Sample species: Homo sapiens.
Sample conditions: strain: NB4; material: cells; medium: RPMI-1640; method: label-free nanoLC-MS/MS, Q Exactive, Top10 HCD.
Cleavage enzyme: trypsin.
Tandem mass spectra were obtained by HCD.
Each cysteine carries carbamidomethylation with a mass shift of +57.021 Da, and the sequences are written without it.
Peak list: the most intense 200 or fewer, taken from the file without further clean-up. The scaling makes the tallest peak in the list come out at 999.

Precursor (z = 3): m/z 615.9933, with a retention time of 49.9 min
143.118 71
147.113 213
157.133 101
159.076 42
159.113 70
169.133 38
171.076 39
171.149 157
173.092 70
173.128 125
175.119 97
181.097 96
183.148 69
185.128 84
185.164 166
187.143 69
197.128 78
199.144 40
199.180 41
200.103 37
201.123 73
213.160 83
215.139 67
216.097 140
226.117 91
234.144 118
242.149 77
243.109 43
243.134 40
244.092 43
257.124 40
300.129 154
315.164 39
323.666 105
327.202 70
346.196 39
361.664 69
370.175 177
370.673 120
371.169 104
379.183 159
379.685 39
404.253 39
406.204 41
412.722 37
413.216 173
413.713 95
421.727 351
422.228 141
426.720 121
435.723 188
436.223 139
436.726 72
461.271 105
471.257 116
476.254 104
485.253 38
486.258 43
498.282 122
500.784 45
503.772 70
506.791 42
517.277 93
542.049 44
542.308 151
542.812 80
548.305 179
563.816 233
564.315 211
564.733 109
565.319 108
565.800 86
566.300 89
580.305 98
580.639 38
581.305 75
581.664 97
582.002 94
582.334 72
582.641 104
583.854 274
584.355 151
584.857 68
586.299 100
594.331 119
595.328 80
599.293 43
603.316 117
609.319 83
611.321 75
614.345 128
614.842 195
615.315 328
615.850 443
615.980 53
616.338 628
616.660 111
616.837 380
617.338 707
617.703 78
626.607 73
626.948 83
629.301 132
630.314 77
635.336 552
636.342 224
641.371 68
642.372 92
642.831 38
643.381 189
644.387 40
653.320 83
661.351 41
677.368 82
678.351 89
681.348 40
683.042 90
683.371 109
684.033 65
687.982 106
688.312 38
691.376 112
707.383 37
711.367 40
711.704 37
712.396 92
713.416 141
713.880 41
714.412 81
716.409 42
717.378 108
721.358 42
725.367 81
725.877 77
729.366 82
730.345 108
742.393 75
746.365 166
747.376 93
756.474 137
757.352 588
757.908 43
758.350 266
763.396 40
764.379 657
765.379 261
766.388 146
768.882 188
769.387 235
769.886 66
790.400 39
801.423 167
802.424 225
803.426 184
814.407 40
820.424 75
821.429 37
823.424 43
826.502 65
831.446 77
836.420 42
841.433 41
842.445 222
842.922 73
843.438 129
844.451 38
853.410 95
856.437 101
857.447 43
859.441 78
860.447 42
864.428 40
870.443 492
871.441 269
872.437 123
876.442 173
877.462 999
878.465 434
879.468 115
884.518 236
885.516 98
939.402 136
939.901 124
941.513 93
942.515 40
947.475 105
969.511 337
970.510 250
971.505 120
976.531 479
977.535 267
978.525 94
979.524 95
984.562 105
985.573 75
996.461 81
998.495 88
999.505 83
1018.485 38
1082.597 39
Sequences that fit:
- GTGREQQIVIQ(+0.98)SSGGLSK: secure, 99%
Modified residues: deamidation on Q11
Elemental formula: C76H132N24O29
Calculated monoisotopic mass: 1844.9592 Da
Intensity explained: 39%
Bond coverage: 13 of 17
Protein's organism: Homo sapiens
Neutral mass: 1844.958 Da
Fragment matches: 147.113 is y1+; 159.076 is b2+; 173.128 is internal LS-CO; 185.164 is internal IV-CO; 201.123 is internal LS; 213.160 is internal IV; 215.139 is internal IQ(+0.98)-CO; 216.097 is b3+; 234.144 is y2+; 242.149 is internal QI; 243.134 is internal IQ(+0.98); 257.124 is internal QQ; 315.164 is internal SGGL; 370.175 is b7-H2O++; 379.183 is b7++; 379.685 is b7++ iso1; 404.253 is y4+; 426.720 is b8-H2O++; 435.723 is b8++; 436.223 is b8++ iso1; 436.726 is b8++ iso2; 461.271 is y5+; 476.254 is b9-H2O++; 548.305 is y6+; 629.301 is b6+; 635.336 is y7+; 636.342 is y7+ iso1; 729.366 is a7+; 746.365 is y8-H2O+; 757.352 is b7+; 758.350 is b7+ iso1; 764.379 is y8+; 765.379 is y8+ iso1; 766.388 is y8+ iso2; 841.433 is b17-H2O++; 842.445 is a8+; 853.410 is b8-NH3+; 870.443 is b8+; 871.441 is b8+ iso1; 872.437 is b8+ iso2; 877.462 is y9+; 878.465 is y9+ iso1; 879.468 is y9+ iso2; 941.513 is a9+; 942.515 is a9+ iso1; 969.511 is b9+; 970.510 is b9+ iso1; 971.505 is b9+ iso2; 976.531 is y10+; 977.535 is y10+ iso1; 1082.597 is b10+